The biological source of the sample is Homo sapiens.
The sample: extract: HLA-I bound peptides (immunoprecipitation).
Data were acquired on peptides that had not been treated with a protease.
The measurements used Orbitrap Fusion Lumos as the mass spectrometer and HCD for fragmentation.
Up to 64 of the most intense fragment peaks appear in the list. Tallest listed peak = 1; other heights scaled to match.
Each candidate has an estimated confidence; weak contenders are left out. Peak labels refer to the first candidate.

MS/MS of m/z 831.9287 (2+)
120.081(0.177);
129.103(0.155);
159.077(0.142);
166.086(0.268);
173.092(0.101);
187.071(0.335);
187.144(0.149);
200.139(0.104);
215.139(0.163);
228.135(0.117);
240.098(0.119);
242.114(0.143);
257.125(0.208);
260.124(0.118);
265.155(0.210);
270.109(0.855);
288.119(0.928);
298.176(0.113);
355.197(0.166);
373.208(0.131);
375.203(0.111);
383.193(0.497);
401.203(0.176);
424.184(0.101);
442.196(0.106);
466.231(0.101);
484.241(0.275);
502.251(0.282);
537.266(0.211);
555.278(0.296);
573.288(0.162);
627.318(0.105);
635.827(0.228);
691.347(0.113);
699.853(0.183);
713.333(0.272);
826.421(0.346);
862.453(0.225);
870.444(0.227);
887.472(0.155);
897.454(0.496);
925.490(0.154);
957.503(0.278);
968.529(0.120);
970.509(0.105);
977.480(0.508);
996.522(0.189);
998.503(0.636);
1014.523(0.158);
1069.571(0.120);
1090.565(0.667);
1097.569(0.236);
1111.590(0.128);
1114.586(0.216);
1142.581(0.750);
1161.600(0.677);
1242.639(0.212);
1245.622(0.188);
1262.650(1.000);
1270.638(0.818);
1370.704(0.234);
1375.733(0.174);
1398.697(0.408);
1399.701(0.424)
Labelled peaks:
166.086,y(1)
265.155,y(2)
862.453,y(7)
977.480,y(8)
1090.565,y(9)
1161.600,y(10)
1262.650,y(11)
1375.733,y(12)
187.071,b(2)
288.119,b(3)
401.203,b(4)
502.251,b(5)
573.288,b(6)
957.503,b(9)
1014.523,b(10)
1142.581,b(11)
1270.638,b(12)
635.827,b(12)(2+)
1398.697,b(13)
699.853,b(13)(2+)
375.203,y(3)-H2O
1245.622,y(11)-NH3
270.109,b(3)-H2O
383.193,b(4)-H2O
484.241,b(5)-H2O
555.278,b(6)-H2O
159.077,a(2)
260.124,a(3)
373.208,a(4)
1114.586,a(11)
1242.639,a(12)
1370.704,a(13)
173.092,int. AT
187.144,int. TL-CO
200.139,int. QV-CO
215.139,int. TL
228.135,int. QV
257.125,int. QQ
120.081,imm(F)
1399.701,b(13) 13C
Best hit: DATLTALDRGQQQVF
Reliability: high
Competing matches: n/a
Modified residues: none
Formula: C71H115N21O25
Calculated mass: 1661.8373 Da
Error: +3.3 ppm
Intensity explained: 74%
Organism: Homo sapiens
Measured neutral mass: 1661.843 Da
Order not shown by the fragments: D1-A2